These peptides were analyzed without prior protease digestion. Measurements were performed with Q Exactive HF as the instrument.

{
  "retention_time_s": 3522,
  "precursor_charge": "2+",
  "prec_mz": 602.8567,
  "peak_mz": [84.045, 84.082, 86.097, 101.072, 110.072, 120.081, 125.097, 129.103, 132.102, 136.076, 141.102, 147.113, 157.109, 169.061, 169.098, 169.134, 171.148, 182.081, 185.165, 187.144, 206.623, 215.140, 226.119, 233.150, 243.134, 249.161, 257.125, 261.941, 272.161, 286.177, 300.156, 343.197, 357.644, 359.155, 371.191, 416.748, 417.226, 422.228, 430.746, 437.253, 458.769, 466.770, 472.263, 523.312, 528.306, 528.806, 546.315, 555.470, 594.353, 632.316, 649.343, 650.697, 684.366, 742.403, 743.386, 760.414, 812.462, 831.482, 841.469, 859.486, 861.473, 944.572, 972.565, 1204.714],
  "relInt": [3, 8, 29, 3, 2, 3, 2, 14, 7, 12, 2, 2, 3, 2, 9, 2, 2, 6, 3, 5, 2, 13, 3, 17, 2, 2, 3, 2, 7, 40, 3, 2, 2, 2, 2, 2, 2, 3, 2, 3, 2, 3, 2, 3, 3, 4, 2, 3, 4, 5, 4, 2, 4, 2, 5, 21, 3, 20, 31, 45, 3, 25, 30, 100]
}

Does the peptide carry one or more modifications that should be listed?
No, nothing to report.

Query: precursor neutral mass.
Evaluating 2 × (m/z − 1.00728) gives 1203.699 Da.

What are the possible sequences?
- RPYTNKVITL, probability 99%

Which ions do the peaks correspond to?
- immonium K-NH3, 84.082
- immonium L/I, 86.097
- y1, 132.102
- immonium Y, 136.076
- y2-H2O, 215.140
- y2, 233.150
- b3, 417.226
- b9-H2O²⁺, 528.306
- b5, 632.316
- b6-H2O, 742.403
- b6-NH3, 743.386
- b6, 760.414
- a7, 831.482
- b7-H2O, 841.469
- b7, 859.486
- a8, 944.572
- b8, 972.565
- precursor, 1204.714

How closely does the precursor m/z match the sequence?
Calculation gives m/z 602.8561, hence an error of +1.1 ppm.